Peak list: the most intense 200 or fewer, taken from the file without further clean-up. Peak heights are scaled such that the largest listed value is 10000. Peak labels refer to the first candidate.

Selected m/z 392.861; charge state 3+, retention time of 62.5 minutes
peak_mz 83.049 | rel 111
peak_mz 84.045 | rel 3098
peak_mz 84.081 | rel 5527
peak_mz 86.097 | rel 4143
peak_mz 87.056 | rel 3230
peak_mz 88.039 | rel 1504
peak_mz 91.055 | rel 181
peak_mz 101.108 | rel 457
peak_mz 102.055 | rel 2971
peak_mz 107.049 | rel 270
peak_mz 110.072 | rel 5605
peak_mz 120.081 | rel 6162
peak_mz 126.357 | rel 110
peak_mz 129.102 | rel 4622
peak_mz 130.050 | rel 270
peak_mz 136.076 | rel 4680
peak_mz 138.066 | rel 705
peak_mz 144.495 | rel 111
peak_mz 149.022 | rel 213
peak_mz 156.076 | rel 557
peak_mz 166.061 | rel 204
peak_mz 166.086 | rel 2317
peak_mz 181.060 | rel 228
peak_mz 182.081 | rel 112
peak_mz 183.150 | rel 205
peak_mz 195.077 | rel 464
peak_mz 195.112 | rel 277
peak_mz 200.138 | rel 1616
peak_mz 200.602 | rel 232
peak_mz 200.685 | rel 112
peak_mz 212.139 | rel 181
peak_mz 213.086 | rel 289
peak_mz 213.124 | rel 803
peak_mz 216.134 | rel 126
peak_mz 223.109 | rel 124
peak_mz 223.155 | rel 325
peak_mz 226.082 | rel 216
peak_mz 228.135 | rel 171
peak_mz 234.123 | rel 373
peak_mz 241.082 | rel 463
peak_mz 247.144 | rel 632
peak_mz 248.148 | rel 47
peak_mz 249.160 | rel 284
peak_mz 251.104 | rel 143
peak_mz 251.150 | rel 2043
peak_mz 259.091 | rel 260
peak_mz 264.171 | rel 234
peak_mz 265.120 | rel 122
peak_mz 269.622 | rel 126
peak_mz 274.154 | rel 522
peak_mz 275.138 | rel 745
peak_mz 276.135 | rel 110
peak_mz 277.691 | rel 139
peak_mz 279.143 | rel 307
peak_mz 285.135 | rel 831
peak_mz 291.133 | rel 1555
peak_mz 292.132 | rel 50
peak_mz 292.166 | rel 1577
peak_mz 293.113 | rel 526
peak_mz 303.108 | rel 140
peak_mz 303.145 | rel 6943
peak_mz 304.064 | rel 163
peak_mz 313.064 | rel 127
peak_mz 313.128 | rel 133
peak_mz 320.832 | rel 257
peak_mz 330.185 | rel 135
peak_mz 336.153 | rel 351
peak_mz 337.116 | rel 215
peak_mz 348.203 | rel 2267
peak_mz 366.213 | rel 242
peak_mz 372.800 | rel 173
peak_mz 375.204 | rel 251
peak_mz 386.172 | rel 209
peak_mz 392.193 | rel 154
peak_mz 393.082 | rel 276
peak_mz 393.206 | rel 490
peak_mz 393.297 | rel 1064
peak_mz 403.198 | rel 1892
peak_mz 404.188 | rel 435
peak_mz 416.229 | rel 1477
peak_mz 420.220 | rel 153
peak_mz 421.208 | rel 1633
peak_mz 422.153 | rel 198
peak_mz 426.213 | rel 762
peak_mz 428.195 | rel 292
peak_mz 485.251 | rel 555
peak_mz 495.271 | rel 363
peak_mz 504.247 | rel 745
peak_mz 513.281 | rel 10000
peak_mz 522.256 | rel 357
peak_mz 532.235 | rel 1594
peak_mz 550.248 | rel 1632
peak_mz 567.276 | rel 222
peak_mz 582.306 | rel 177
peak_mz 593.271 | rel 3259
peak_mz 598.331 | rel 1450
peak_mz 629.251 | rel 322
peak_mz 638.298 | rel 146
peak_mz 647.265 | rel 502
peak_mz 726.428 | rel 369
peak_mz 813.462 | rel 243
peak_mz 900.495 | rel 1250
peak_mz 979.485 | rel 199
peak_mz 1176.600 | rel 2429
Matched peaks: y1 +F at 166.086, y2 +H at 303.145, y3 +L at 416.229, y4 +P at 513.281, b2 +KY at 292.166, b3 +E at 421.208, b4 +E at 550.248, y2-H2O at 285.135, y4-H2O at 495.271, b2-H2O at 274.154, b2-NH3 at 275.138, b3-H2O at 403.198, b4-H2O at 532.235, b5-NH3 at 647.265, a1 at 101.108, a2 at 264.171, a4 at 522.256, int LH-CO at 223.155, int EE-H2O at 241.082, int LH at 251.150, int EE at 259.091, int YE-CO at 265.120, int YE at 293.113, int PLH at 348.203, int YEE at 422.153, imm. E-H2O at 84.045, imm. K-NH3 at 84.081, imm. L/I at 86.097, imm. N at 87.056, imm. E at 102.055, imm. H at 110.072, imm. F at 120.081, imm. Y at 136.076
Possible sequences: {"KYEENPLHF": "confident"}
Modifications: none
Calculated monoisotopic mass: 1175.5611 Da
Intensity explained: 68%
Backbone bonds with an ion: 7 of 8
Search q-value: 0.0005
From protein: Cytosolic phospholipase A2 (PLA2G4A, P47712)
Organism: Homo sapiens
Further peaks fit a co-eluting peptide: LYSSKLYRF (3+, m/z 392.88): y3 at 485.251, y4 at 598.331, y5 at 726.428, y6 at 813.462, y7 at 900.495

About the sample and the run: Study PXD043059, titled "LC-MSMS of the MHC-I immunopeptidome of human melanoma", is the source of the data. The sample analysed here came from Homo sapiens. Enzyme field: none; sample not digested. Measured on orbitrap.